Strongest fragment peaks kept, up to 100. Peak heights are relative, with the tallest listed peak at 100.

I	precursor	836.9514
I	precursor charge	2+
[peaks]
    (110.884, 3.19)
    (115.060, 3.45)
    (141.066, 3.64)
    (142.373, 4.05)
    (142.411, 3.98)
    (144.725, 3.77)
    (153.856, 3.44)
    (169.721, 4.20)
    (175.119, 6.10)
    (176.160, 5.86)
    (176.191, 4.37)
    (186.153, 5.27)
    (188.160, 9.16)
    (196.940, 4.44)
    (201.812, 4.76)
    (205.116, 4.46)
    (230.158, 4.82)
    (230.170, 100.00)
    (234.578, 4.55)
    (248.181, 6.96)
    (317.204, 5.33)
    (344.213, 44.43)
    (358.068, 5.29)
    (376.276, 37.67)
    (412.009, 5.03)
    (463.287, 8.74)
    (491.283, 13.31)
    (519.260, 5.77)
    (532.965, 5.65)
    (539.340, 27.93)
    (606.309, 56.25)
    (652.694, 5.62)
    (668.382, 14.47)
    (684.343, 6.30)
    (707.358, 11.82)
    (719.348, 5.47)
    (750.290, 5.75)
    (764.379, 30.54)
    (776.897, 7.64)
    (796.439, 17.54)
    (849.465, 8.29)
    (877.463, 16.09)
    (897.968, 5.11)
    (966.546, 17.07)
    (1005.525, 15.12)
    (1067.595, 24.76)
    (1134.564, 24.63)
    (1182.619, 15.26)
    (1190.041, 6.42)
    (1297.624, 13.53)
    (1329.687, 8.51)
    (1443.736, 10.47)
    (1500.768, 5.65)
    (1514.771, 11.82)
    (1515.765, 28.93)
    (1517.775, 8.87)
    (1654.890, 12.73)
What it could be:
#1 (+229.16)-NFDTGLQEYK(+229.16) - 0.99
PTMs: a TMT 6/10/11-plex tag on the N-terminus and a TMT 6/10/11-plex tag on K10
Molecular formula: C70[13C]8H119N15[15N]2O23
Theoretical neutral mass: 1671.8874 Da
Mass error: +0.5 ppm
Share of listed intensity explained: 68%
Bond coverage: 9 of 9
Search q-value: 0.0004
Measured neutral mass: 1671.888 Da
Residues the ladder does not order: none
What each peak is: 230.170 is tag ion; 344.213 is b1; 376.276 is y1; 463.287 is a2; 491.283 is b2; 539.340 is y2; 606.309 is b3; 668.382 is y3; 707.358 is b4; 764.379 is b5; 796.439 is y4; 849.465 is a6; 877.463 is b6; 966.546 is y6; 1005.525 is b7; 1067.595 is y7; 1134.564 is b8; 1182.619 is y8; 1297.624 is b9; 1329.687 is y9

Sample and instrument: Species sampled: Canis lupus familiaris. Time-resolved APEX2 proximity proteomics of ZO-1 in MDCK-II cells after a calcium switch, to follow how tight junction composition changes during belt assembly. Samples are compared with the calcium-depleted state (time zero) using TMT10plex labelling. APEX2 biotin-phenol labelling, SP3 digestion with trypsin, TMT10plex labelling, high-pH fractionation into 6 fractions, nanoLC on Orbitrap Fusion Lumos, data-dependent acquisition. Sample details: strain: MDCK-II. Digested with trypsin. MS used: Orbitrap Fusion Lumos.